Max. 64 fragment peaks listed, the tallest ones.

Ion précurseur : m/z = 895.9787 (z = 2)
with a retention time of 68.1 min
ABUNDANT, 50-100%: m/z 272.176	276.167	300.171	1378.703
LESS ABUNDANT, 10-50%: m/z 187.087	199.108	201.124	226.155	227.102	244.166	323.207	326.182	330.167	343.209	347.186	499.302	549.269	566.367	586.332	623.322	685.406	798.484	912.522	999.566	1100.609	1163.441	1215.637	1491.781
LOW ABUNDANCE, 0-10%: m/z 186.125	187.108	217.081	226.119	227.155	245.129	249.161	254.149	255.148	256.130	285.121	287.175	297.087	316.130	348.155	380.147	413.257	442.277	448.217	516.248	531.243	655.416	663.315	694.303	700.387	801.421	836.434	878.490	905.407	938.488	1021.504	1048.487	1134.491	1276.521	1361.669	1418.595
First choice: LWIYDTSNLVSGVPAR (very high)
Modified residues: none
Monoisotopic mass: 1789.9363 Da
Intensity explained: 56%
Stretches of unproven order: L1-W2, P14-R16
What each peak is:
187.108 int. VS
217.081 int. DT
254.149 int. GVP
272.176 a2
300.171 b2
326.182 y3-NH3
343.209 y3
380.147 int. YDT
413.257 b3
442.277 y4
499.302 y5
586.332 y6
685.406 y7
798.484 y8
912.522 y9
999.566 y10
1100.609 y11
1215.637 y12
1361.669 y13-NH3
1378.703 y13
1491.781 y14

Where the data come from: The digestion used trypsin. Instrument and fragmentation method: Q Exactive, HCD.